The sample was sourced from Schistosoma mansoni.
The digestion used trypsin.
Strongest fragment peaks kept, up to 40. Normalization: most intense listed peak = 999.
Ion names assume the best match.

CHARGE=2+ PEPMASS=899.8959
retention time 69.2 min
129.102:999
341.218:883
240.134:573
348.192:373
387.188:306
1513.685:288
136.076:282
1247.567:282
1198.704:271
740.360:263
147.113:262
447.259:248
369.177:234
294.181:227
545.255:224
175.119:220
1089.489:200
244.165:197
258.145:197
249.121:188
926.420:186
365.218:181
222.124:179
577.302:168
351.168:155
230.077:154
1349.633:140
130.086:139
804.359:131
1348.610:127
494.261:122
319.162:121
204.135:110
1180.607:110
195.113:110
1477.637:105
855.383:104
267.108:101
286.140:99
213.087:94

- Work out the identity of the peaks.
  129.102  y1-H2O
130.086  y1-NH3
136.076  Y immonium
147.113  y1
240.134  b2-H2O
258.145  b2
294.181  y2
348.192  y3-NH3
365.218  y3
369.177  b3-H2O
387.188  b3
494.261  y4
545.255  b5
577.302  y5-CH4SO
740.360  y6-CH4SO
804.359  y6
855.383  y7-CH4SO
926.420  y8-CH4SO
1089.489  y9-CH4SO
1348.610  y12-CH4SO

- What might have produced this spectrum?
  {"EKETGTYADYM[+15.9949]EAFK": "secure"}